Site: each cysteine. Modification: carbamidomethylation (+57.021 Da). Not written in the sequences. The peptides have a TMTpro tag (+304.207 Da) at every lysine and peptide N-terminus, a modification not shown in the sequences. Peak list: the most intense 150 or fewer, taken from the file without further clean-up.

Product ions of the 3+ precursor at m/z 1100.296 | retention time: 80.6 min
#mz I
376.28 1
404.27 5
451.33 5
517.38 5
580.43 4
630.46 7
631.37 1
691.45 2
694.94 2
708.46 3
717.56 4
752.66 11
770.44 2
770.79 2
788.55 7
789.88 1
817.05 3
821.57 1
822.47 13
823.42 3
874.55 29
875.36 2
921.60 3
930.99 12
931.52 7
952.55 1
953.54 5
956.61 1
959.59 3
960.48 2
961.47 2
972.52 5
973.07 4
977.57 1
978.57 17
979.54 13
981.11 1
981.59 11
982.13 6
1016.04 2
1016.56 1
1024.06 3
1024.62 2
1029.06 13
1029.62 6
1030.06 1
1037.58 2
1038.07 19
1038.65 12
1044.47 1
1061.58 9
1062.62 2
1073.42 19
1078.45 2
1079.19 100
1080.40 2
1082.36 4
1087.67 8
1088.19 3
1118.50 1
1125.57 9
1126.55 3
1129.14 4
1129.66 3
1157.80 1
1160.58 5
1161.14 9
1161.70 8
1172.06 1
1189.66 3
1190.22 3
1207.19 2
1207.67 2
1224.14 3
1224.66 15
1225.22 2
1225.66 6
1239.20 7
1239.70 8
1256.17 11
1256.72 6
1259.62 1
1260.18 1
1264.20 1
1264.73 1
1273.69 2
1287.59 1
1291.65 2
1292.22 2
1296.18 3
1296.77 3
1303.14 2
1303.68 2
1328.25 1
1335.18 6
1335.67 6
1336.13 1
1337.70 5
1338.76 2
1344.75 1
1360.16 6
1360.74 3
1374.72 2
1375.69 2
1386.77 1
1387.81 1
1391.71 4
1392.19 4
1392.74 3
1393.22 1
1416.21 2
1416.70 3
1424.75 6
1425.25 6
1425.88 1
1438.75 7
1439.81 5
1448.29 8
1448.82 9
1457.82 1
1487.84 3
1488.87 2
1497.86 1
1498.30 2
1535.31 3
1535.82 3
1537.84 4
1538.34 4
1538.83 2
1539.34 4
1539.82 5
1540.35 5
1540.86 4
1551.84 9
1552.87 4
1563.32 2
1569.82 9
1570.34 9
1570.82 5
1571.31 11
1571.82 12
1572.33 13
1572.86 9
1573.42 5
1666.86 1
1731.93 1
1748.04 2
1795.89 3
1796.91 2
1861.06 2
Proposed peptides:
1. VLISAPAKDEDITIVM[+15.9949]GVNQEK, 0.99
Mods: oxidation on M16 | Molecular formula: C127[13C]21H251N29[15N]6O45S | Calculated mass: 3297.8676 Da | Bonds covered: 19 of 21 | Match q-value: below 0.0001 | From protein: NAD-dependent glyceraldehyde-3-phosphate dehydrogenase (KY5_1871c, A0A291Q5A1) | Protein positions: 118-139
Ions assigned: 404.27 b1 | 451.33 y1 | 517.38 b2 | 580.43 y2 | 630.46 b3 | 631.37 b3 isotope | 694.94 b8^2 | 708.46 y3 | 717.56 b4 | 752.66 b9^2 | 788.55 b5 | 817.05 b10^2 | 822.47 y4 | 823.42 y4 isotope | 874.55 b11^2 | 921.60 y5 | 930.99 b12^2 | 978.57 y6 | 979.54 y6 isotope | 981.59 b13^2 | 1029.06 b14-H2O^2 | 1038.07 b14^2 | 1087.67 b15^2 | 1125.57 y7 | 1126.55 y7 isotope | 1161.14 b16^2 | 1189.66 b17^2 | 1224.66 y8 | 1239.20 b18^2 | 1256.17 y17^2 | 1291.65 y18^2 | 1335.18 y19^2 | 1337.70 y9 | 1338.76 y9 isotope | 1391.71 y20^2 | 1424.75 b21^2 | 1438.75 y10 | 1439.81 y10 isotope | 1448.29 y21^2 | 1551.84 y11 | 1552.87 y11 isotope | 1666.86 y12 | 1748.04 b11 | 1795.89 y13 | 1796.91 y13 isotope | 1861.06 b12

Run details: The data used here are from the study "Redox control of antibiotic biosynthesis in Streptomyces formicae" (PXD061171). organism=Streptomyces formicae. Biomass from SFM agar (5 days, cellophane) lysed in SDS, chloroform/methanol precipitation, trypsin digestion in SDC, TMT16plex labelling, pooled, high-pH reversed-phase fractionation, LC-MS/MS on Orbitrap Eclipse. Sample details: material: whole-cell biomass; medium: SFM agar; time: 5 days growth. Enzyme used for proteolysis: trypsin. Instrument: Orbitrap Eclipse, CID. Fragment m/z values are accurate only to about 0.5.